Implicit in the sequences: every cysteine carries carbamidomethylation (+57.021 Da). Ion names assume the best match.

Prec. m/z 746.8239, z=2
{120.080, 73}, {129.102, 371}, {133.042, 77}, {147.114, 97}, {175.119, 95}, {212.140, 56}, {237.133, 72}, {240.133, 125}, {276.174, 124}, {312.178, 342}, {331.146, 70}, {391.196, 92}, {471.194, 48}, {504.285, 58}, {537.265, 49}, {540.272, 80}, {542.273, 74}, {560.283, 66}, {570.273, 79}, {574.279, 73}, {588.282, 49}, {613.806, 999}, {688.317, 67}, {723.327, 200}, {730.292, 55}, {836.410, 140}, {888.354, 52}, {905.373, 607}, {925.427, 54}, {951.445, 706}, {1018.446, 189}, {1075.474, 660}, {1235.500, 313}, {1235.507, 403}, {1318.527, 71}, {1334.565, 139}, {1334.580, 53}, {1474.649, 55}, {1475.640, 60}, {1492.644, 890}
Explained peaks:
175.119	y1 +R
312.178	y2 +H
574.279	y4 +FD
688.317	y5 +N
905.373	y7 +CG
1018.446	y8 +L
1075.474	y9 +G
1235.507	y10 +C
1334.580	y11 +V
588.282	b6
1318.527	b12
888.354	y7-NH3
240.133	b3-H2O
570.273	b6-H2O
730.292	b7-H2O
560.283	a6
1492.644	prec
331.146	int. CGL
120.080	imm. F
133.042	imm. C(cam)
Likeliest peptide: GTVCGLCGNFDHR
ID confidence: secure, 99%
Modifications: only the fixed ones | Precursor mass error: -1.0 ppm | Matched intensity: 52% | From protein: Mucin-2 (MUC2, Q02817) | Observed mass: 1491.633 Da

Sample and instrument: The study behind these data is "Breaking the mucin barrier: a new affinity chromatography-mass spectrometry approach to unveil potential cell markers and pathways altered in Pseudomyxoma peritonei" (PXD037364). Organisms in this study: Homo sapiens and Trypanosoma cruzi cruzi. The sample was digested using trypsin. For these measurements the instrument was TripleTOF 6600.